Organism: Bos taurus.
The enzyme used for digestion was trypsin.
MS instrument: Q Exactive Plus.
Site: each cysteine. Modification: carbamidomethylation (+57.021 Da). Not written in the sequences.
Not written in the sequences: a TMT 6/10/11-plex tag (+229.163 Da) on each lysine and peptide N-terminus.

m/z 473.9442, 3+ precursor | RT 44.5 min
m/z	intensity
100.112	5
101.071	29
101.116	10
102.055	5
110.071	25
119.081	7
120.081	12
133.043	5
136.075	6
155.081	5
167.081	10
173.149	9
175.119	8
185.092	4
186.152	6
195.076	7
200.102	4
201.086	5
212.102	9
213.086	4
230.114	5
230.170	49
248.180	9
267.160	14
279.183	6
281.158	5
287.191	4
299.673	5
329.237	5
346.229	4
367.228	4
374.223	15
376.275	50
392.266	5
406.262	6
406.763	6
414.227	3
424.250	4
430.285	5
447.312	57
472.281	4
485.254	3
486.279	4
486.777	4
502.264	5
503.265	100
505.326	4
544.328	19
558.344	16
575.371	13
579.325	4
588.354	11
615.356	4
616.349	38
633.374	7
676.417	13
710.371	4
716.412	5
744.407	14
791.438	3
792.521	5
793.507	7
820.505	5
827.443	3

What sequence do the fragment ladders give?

Given a precursor m/z of 473.9442 and a charge of 3+, the neutral mass equals 1418.811 Da.

Beginning at water plus a proton (19.018), read the y ions from the C-terminus:
y1 376.275: +357.257 = K(+229.16)
y2 447.312: +71.037 = A
y3 575.371: +128.059 = Q
y4 676.417: +101.046 = T
Between the last y ion and the whole peptide (MH+): 743.40 = a gap, left open

b ions, from the N-terminus, starting at a proton (1.007):
b1 287.191: +286.184 = G with the terminal +229.16
b2 374.223: +87.032 = S
b3 503.265: +129.042 = E
b4 616.349: +113.084 = L/I
b5 744.407: +128.058 = Q

The peptide matched here is GSELQTQAK; its mass is calculated as 1418.813 Da. The masses do not tell L from I, so that choice is not read from the ladders.

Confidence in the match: near certain, 99%
Annotated peaks:
101.071 Q immonium
102.055 E immonium
200.102 QA internal
212.102 QT-H2O internal
230.114 QT internal
230.170 tag ion
287.191 b1
346.229 a2
374.223 b2
376.275 y1
430.285 y2-NH3
447.312 y2
485.254 b3-H2O
503.265 b3
558.344 y3-NH3
575.371 y3
588.354 a4
616.349 b4
676.417 y4
716.412 a5
744.407 b5
827.443 b6-H2O